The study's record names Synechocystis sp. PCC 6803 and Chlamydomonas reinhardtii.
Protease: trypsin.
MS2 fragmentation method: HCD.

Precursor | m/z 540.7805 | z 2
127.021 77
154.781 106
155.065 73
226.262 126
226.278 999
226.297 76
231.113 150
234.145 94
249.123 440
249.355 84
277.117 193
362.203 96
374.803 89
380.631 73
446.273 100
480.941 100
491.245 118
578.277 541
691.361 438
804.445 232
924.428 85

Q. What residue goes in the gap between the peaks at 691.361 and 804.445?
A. A residue mass of 113.084, that of leucine or isoleucine (L/I), matches the observed gap of 113.084.

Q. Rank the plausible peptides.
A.
1. EFILSQ[Deamidated]GASK: 98%

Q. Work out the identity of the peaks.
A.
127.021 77 ?
154.781 106 ?
155.065 73 ?
226.262 126 ?
226.278 999 ?
226.297 76 ?
231.113 150 ?
234.145 94 y2
249.123 440 a2
249.355 84 ?
277.117 193 b2
362.203 96 y4
374.803 89 ?
380.631 73 ?
446.273 100 ?
480.941 100 ?
491.245 118 y5
578.277 541 y6
691.361 438 y7
804.445 232 y8
924.428 85 ?